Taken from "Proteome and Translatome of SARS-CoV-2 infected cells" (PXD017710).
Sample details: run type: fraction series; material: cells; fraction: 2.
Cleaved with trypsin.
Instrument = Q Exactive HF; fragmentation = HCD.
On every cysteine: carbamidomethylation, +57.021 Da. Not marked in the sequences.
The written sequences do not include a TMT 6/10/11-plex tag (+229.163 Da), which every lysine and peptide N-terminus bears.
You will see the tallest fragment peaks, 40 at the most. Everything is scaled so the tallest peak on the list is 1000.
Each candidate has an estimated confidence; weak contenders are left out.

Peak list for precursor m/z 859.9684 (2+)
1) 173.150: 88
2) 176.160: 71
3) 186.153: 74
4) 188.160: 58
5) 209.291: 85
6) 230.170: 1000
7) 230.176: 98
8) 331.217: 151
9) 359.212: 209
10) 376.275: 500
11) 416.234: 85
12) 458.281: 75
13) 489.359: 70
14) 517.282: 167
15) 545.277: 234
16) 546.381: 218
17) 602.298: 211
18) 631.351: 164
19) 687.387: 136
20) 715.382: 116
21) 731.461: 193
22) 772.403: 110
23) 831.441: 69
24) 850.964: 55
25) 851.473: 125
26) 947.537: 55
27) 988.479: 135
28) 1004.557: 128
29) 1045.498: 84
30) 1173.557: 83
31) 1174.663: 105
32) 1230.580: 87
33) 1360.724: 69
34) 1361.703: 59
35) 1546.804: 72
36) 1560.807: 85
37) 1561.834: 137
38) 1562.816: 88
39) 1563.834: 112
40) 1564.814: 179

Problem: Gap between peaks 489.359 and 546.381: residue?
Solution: That is a gap of 57.022, so it matches glycine (G) (residue mass 57.021).

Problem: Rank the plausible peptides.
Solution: EGEGLGSEGQGIK
P(correct): 99%
Alternative assignments: none in contention

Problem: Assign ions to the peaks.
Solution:
| m/z | ion |
|---|---|
| 376.275 | y(1) |
| 489.359 | y(2) |
| 546.381 | y(3) |
| 731.461 | y(5) |
| 947.537 | y(7) |
| 1004.557 | y(8) |
| 1174.663 | y(10) |
| 1360.724 | y(12) |
| 359.212 | b(1) |
| 416.234 | b(2) |
| 545.277 | b(3) |
| 602.298 | b(4) |
| 715.382 | b(5) |
| 772.403 | b(6) |
| 988.479 | b(8) |
| 1045.498 | b(9) |
| 1173.557 | b(10) |
| 1230.580 | b(11) |
| 331.217 | a(1) |
| 517.282 | a(3) |
| 687.387 | a(5) |
| 850.964 | parent-H2O(2+) |
| 230.170 | tag ion |